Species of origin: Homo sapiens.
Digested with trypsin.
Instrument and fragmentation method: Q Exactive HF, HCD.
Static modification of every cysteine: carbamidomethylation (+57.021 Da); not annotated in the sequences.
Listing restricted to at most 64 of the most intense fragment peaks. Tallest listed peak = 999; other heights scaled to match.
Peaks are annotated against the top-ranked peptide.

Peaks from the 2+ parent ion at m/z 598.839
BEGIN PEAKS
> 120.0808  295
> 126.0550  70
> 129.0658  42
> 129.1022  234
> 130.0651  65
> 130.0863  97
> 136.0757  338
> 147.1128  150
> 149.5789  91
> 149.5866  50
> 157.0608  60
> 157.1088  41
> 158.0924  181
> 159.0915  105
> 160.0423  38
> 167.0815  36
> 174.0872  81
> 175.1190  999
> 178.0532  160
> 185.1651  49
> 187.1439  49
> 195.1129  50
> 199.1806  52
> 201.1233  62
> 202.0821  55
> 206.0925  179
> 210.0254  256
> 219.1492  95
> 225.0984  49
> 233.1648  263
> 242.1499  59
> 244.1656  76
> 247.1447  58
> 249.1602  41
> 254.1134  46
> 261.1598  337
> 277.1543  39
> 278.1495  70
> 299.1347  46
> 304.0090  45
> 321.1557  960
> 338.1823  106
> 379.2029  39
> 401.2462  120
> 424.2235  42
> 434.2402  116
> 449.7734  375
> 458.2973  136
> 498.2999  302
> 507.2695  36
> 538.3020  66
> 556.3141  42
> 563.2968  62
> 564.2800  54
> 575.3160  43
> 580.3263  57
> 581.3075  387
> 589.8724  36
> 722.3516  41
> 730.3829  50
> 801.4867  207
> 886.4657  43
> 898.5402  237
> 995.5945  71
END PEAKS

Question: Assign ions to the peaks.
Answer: 120.0808 = Imm-F, 129.1022 = y1-H2O, 130.0863 = y1-NH3, 147.1128 = y1, 174.0872 = a2, 202.0821 = b2, 299.1347 = b3, 401.2462 = y7^2, 449.7734 = y8^2, 458.2973 = y4, 498.2999 = y9^2, 538.3020 = int PPPFV, 722.3516 = b7-NH3, 801.4867 = y7, 898.5402 = y8, 995.5945 = y9

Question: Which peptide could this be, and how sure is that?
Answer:
* NSPPPFVPTLK 0.99

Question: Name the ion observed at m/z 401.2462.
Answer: m/z 401.2462 is y7^2: the last 7 residues (PFVPTLK), charge 2+.

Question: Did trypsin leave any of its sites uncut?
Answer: Zero missed sites.

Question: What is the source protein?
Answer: Citron Rho-interacting kinase (CIT, O14578), residues 370 to 380.